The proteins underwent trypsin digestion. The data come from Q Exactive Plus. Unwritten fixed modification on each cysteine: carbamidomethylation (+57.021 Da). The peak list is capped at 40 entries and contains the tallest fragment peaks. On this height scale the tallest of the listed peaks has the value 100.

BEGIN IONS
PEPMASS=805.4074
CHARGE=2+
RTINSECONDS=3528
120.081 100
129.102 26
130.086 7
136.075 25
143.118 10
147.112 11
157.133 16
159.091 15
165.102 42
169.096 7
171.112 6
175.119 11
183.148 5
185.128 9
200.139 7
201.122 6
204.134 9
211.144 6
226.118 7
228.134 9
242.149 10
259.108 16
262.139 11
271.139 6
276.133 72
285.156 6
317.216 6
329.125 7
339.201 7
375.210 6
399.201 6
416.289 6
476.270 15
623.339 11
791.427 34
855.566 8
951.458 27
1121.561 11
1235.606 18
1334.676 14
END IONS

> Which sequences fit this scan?
FQVNGICPAFTIDK
ID confidence: 0.99
Other candidates: -

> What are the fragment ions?
- 120.081: imm(F)
- 129.102: y1-H2O
- 130.086: y1-NH3
- 143.118: internal GI-CO
- 147.112: y1
- 169.096: internal PA
- 171.112: internal GI
- 200.139: internal QV-CO
- 228.134: internal QV
- 259.108: b2-NH3
- 262.139: y2
- 271.139: internal VNG
- 276.133: b2
- 285.156: internal NGI
- 329.125: internal CPA
- 476.270: y4
- 623.339: y5
- 791.427: y7
- 951.458: y8
- 1121.561: y10
- 1334.676: y12

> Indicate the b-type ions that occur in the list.
b2.